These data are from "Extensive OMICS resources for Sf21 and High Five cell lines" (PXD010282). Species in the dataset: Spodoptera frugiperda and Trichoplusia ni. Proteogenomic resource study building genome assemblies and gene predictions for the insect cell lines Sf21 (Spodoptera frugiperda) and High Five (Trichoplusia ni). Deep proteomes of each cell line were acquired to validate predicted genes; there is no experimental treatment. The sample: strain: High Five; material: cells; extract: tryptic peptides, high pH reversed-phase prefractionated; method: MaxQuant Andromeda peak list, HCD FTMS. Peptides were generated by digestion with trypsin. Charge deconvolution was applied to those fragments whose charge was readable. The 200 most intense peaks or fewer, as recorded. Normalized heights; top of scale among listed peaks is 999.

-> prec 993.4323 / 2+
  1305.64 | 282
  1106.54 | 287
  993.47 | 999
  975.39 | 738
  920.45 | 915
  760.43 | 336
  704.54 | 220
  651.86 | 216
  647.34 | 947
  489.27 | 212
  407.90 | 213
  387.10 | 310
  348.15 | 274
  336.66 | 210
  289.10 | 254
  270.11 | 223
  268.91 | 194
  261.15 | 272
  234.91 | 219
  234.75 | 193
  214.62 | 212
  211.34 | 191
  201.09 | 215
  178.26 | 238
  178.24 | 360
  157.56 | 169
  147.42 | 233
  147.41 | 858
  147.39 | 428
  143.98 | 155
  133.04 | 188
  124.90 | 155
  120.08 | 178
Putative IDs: {"EAFC[+57.0215]QDESVC[+57.0215]IGTEVNK": "99%"}
Chemical formula: C81H128N22O32S2; Monoisotopic mass: 1984.8506 Da; Precursor error: -0.3 ppm; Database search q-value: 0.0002; Precursor neutral mass: 1984.850 Da
Marked peaks:
ion	m/z
y2 +NK	261.15
y4 +EV	489.27
y6 +GT	647.34
y7 +I	760.43
y8 +C[+57.0215]	920.45
y10 +SV	1106.54
b2 +EA	201.09
b3 +F	348.15
immonium F	120.08
immonium C(cam)	133.04